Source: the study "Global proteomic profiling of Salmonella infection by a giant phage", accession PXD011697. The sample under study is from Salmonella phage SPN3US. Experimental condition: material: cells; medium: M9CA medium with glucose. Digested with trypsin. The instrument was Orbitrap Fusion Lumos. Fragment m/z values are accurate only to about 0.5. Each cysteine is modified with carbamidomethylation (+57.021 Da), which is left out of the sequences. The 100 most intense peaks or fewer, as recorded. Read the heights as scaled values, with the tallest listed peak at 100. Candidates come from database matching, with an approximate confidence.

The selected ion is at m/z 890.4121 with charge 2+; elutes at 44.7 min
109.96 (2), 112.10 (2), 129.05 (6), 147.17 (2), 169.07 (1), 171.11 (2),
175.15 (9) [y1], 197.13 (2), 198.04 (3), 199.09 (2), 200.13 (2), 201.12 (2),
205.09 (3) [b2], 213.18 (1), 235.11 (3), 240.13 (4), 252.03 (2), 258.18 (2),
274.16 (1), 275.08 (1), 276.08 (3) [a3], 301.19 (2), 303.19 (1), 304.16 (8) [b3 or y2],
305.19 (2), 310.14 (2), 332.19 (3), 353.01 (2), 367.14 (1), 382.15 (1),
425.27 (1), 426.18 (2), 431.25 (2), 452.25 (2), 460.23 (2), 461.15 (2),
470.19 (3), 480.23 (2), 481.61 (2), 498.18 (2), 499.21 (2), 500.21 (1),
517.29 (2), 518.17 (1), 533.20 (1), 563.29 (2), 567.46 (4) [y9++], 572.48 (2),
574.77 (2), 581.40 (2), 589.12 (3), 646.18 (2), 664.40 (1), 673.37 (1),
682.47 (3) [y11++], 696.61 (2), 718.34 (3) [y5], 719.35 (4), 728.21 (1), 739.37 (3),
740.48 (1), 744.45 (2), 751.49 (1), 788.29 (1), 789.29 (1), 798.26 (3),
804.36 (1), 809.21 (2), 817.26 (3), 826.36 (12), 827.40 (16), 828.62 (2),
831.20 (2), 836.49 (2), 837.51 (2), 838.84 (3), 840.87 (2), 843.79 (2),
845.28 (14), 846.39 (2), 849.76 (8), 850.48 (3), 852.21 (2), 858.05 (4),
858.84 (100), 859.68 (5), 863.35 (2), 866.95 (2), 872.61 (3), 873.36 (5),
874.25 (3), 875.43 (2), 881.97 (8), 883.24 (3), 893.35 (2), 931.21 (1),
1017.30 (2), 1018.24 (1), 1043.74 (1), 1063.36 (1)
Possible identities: {"M(+15.99)GVLTEVSNDEERER": "very likely, 90%"}
Chemical formula: C70H118N22O30S
Calculated monoisotopic mass: 1778.8105 Da
Precursor error: -0.5 ppm
Intensity explained: 9%
Cleavages seen: 5 of 14
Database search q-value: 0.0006
Measured neutral mass: 1778.810 Da